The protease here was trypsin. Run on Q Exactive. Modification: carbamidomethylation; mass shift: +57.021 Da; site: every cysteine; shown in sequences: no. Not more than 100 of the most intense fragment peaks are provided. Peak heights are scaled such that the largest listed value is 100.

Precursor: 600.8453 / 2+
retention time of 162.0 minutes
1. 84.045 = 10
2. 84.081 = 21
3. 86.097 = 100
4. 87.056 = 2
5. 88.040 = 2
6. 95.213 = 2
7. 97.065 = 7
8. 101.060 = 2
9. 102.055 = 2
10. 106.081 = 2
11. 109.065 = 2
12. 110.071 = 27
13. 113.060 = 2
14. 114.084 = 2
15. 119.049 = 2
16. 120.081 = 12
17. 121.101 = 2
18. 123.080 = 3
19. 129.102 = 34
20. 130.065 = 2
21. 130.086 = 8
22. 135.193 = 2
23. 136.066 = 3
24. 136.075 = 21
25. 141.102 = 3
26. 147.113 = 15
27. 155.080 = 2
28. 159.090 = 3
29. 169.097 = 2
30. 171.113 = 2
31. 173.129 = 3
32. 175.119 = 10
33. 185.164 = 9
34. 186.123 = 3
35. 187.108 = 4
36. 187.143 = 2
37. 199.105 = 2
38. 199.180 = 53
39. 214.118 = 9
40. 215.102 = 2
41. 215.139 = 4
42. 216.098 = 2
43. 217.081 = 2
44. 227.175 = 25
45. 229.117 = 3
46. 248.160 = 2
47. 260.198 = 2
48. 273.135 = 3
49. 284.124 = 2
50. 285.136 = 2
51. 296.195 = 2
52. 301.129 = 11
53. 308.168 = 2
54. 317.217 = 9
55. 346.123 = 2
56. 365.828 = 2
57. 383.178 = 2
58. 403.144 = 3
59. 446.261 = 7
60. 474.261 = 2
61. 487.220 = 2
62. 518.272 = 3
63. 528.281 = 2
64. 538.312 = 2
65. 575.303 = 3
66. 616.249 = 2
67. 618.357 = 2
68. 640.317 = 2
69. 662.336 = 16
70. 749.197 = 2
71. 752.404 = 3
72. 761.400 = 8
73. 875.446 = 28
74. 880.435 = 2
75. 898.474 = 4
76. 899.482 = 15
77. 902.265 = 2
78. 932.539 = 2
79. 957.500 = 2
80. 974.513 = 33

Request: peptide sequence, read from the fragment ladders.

Precursor (2+) at m/z 600.8453: neutral mass 1199.676 Da.

y ladder from the C-terminus, baseline water + proton = 19.018:
y1 147.113: +128.095 = K
y2 260.198: +113.085 = L/I
y3 317.217: +57.019 = G
y4 446.261: +129.044 = E
y5 575.303: +129.042 = E
y6 662.336: +87.033 = S
y7 761.400: +99.064 = V
y8 875.446: +114.046 = N
y9 974.513: +99.067 = V
Last y ion to MH+: 226.17 = a gap consistent with L/I + L/I

Result: <gap 226.17>VNVSEEGLK, incomplete where a mass is shown. Each L may be isoleucine.

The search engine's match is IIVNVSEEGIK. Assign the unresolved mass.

II accounts for the 226.17 gap (calc. 226.168).
Its calculated mass is 1199.676 Da, and the precursor gives 1199.676.

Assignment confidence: very strong
Matched peaks: 84.045 -> imm E-H2O | 84.081 -> imm K-NH3 | 86.097 -> imm L/I | 87.056 -> imm N | 102.055 -> imm E | 129.102 -> y1-H2O | 130.086 -> y1-NH3 | 147.113 -> y1 | 169.097 -> int. VS-H2O | 171.113 -> int. GI | 186.123 -> int. VN-CO | 187.108 -> int. VS | 199.180 -> a2 | 214.118 -> int. VN | 217.081 -> int. SE | 227.175 -> b2 | 260.198 -> y2 | 317.217 -> y3 | 346.123 -> int. SEE | 403.144 -> int. SEEG | 446.261 -> y4 | 575.303 -> y5 | 662.336 -> y6 | 761.400 -> y7 | 875.446 -> y8 | 974.513 -> y9